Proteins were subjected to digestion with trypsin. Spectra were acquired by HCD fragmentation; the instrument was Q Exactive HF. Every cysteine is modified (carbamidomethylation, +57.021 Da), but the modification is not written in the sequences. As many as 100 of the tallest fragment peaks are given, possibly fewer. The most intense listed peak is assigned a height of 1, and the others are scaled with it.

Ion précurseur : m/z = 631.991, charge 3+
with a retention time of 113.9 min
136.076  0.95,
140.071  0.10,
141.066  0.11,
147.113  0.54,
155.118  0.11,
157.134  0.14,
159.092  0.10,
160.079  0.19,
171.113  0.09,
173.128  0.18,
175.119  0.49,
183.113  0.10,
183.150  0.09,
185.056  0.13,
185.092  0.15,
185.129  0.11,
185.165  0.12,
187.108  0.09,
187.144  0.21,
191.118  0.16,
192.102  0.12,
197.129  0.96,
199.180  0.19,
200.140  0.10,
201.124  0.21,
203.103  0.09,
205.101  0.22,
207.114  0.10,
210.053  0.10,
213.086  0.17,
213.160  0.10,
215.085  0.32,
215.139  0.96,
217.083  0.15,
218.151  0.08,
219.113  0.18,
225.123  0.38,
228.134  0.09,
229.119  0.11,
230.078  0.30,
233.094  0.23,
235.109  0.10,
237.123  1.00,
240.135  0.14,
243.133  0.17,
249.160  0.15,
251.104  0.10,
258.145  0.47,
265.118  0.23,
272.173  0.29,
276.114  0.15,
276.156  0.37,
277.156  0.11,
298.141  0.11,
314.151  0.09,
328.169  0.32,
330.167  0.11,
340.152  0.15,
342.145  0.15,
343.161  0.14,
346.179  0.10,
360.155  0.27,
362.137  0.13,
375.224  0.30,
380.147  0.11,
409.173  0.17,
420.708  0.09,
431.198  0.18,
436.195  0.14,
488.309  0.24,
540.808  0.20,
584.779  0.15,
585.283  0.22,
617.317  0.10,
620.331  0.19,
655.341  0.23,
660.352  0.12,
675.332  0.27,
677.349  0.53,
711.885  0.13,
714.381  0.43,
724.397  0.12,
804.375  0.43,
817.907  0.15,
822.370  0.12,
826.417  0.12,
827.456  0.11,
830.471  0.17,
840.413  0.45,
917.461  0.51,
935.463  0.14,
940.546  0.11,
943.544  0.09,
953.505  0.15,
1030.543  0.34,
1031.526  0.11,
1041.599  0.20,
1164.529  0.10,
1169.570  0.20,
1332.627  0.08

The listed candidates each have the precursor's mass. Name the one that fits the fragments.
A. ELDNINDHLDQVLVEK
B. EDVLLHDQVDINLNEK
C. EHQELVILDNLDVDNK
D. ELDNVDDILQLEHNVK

A
b and y ions matched to peaks: 12 for A, 3 for B, 1 for C and 4 for D.

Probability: 0.99
Explained peaks: y1 at 147.113; a2 at 215.139; b2-H2O at 225.123; b2 at 243.133; y2-H2O at 258.145; y2 at 276.156; a3 at 330.167; b3-H2O at 340.152; LDN internal at 343.161; y3 at 375.224; y4 at 488.309; y9 2+ at 540.808; b5 at 585.283; y11 2+ at 655.341; y12 2+ at 711.885; y14-NH3 2+ at 817.907; y14 2+ at 826.417; y7 at 830.471; y8 at 943.544